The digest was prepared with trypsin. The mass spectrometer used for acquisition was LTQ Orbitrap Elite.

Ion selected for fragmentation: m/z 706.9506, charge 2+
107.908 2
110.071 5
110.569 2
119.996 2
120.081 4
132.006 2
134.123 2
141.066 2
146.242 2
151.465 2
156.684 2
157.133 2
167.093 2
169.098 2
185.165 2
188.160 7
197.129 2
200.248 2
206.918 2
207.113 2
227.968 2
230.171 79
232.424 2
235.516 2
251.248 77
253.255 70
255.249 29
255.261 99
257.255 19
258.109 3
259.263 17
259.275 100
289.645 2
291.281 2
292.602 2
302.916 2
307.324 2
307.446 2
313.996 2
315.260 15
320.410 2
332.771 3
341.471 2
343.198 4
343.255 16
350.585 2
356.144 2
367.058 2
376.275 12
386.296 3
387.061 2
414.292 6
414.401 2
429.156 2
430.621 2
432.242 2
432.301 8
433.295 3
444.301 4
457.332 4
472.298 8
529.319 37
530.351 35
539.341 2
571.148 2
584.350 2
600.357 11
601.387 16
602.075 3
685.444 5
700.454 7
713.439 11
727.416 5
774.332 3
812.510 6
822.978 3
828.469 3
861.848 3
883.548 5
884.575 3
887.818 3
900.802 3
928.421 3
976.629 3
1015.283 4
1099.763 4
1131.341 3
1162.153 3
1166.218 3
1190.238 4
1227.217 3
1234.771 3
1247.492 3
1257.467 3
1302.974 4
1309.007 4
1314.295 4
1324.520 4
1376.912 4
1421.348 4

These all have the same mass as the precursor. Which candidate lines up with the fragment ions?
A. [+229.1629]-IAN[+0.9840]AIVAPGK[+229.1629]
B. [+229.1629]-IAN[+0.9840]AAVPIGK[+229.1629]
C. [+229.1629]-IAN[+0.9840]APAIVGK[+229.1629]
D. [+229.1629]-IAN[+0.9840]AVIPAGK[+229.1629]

[+229.1629]-IAN[+0.9840]AIVAPGK[+229.1629], choice A. Matched ions (b and y): 13 for A, 7 for B, 7 for C and 9 for D.

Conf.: confident, 99%
Peaks accounted for: y1+ (376.275); y2+ (433.295); y3+ (530.351); y4+ (601.387); y5+ (700.454); y7+ (884.575); b1+ (343.255); b2+ (414.292); b3+ (529.319); b4+ (600.357); b5+ (713.439); b6+ (812.510); b7+ (883.548); a1+ (315.260); a2+ (386.296); a5+ (685.444); internal-AN[+0.9840]A (258.109); intact tag (230.171)